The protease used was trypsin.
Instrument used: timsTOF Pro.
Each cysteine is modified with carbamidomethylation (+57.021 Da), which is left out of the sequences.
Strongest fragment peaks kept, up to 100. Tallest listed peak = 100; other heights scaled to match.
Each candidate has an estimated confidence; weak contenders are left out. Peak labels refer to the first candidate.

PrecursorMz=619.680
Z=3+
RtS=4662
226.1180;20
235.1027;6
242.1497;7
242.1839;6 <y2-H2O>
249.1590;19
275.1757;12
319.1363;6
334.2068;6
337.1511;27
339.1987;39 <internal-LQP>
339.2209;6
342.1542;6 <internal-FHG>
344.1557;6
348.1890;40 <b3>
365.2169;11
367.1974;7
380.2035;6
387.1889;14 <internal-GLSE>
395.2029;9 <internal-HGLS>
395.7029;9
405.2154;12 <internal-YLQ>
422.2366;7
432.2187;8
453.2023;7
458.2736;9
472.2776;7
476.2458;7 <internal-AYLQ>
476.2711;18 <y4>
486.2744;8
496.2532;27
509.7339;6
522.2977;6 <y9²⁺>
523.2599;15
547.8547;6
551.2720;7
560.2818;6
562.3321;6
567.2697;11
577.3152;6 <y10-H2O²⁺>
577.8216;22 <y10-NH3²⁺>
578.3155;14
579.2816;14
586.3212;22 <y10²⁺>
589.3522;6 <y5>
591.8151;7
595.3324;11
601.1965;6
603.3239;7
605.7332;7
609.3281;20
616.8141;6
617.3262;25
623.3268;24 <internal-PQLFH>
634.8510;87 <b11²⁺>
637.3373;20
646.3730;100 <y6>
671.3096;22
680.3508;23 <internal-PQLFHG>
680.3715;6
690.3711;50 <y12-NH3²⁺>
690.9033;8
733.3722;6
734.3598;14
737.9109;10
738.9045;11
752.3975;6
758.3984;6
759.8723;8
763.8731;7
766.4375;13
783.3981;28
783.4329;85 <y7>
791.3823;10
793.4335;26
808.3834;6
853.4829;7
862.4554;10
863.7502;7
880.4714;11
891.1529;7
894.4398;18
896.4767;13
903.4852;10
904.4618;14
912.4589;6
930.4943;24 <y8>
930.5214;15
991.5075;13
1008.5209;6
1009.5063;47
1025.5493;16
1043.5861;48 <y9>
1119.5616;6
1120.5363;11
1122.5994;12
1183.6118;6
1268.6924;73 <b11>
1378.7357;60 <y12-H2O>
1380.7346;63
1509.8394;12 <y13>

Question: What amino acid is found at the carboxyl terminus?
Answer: K, lysine.

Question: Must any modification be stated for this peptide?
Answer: No modifications to list.

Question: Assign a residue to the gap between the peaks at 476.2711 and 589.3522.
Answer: Subtraction gives 113.0811, which matches the residue mass of leucine or isoleucine (L/I) (113.0841).

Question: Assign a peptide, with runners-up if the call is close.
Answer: LAYLQPQLFHGLSELK, very strong

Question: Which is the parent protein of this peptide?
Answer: Insulin-like growth factor-binding protein complex acid labile subunit (A0A8C1MQN9, Cyprinus carpio), residues 217 to 232 (not unique: other genes encoding it, 3).

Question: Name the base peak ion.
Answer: m/z 646.3730 is y6: the last 6 residues (GLSELK), charge 1+.

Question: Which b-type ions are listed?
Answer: b3 and b11.